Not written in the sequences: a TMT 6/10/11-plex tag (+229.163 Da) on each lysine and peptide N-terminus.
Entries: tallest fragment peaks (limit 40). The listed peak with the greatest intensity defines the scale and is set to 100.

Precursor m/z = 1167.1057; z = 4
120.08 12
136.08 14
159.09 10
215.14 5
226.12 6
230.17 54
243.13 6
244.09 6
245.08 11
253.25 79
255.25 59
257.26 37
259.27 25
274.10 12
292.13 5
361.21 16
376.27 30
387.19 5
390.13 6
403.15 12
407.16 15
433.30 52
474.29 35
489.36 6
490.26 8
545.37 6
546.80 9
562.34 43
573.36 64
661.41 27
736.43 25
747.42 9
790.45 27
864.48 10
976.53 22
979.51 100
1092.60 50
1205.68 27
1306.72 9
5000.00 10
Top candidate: MLVYQDLLTGDELLSDSYPYKEIENGMLWEVEGK
Certainty: 90%
Alternative assignments: none found
Chemical formula: C203[13C]12H333N42[15N]3O65S2; Monoisotopic mass: 4664.3890 Da; Share of listed intensity explained: 73%; Bond coverage: 15 of 33; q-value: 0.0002; Neutral mass: 4664.394 Da; Order not shown by the fragments: G10-L28
Labelled peaks: 376.27 [y1], 433.30 [y2], 562.34 [y3], 661.41 [y4], 790.45 [y5], 976.53 [y6], 361.21 [b1], 474.29 [b2], 573.36 [b3], 736.43 [b4], 864.48 [b5], 979.51 [b6], 1092.60 [b7], 1205.68 [b8], 1306.72 [b9], 545.37 [a3], 215.14 [internal-LT], 243.13 [internal-EL], 244.09 [internal-QD], 245.08 [internal-DE], 274.10 [internal-TGD], 292.13 [internal-YQ], 387.19 [internal-LTGD], 403.15 [internal-TGDE], 407.16 [internal-YQD], 747.42 [internal-PYKE], 136.08 [imm(Y)], 159.09 [imm(W)], 230.17 [intact tag]

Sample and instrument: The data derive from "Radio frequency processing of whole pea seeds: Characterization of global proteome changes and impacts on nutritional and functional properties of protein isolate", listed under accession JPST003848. Species sampled: Lathyrus oleraceus subsp. oleraceus. Protein isolate from pea seeds, TMT labelling, fractionation into 8 fractions per plex, LC-MS/MS on Q Exactive. The sample: material: seed protein isolate. Proteolysis: trypsin. Acquisition was done on Q Exactive.